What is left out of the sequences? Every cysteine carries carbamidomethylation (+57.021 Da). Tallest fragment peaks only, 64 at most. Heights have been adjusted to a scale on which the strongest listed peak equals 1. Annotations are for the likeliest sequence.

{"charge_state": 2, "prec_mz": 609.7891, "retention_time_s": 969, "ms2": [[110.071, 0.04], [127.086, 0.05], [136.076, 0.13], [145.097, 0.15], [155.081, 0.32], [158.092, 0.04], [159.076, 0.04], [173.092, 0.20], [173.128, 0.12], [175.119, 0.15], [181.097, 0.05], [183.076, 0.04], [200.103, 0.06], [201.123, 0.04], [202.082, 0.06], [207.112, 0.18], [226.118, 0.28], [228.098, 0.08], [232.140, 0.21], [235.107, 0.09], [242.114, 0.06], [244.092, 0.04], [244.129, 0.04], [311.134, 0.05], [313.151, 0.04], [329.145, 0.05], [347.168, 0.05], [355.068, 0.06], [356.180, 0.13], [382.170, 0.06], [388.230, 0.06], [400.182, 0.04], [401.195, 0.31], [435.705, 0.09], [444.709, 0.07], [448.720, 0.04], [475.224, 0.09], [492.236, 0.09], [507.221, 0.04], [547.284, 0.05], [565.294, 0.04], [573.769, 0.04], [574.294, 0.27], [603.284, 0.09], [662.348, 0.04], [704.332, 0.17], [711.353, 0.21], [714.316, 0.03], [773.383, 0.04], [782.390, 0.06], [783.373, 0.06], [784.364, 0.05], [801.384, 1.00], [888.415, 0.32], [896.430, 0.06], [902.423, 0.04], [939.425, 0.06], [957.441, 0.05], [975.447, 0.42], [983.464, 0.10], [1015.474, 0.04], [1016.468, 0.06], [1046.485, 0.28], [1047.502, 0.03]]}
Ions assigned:
y1: 175.12
y2: 232.14
y3: 347.17
y4: 475.22
y5: 603.28
y6: 704.33
y7: 801.38
y7++: 401.20
y8: 888.42
y8++: 444.71
y9: 975.45
y10: 1046.49
b2: 173.09
b3: 244.13
y1-NH3: 158.09
y7-H2O: 783.37
y7-NH3: 784.36
y8-H2O++: 435.71
y9-H2O: 957.44
b2-H2O: 155.08
b3-H2O: 226.12
b4-H2O: 313.15
b5-H2O: 400.18
a2: 145.10
internal AS: 159.08
internal QD: 244.09
Sequence: ATASSPTQQDGR 0.99
Mods: none
Matched intensity: 63%
Backbone bonds with an ion: 10 of 11
From protein: Centrosome-associated protein CEP250 (CEP250, Q9BV73)
Location: 2328-2339
Organism: Homo sapiens
Residues the ladder does not order: A1-T2

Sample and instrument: The origin of the sample is Homo sapiens. Sample details: clinical group: histologically normal; time: adult; material: CD8+ T cells; extract: SDS-PAGE gel protein fractionation; method: gel fractionation, LTQ Orbitrap Elite; fraction: 05. Digestion of the proteins employed trypsin. Fragmentation | HCD.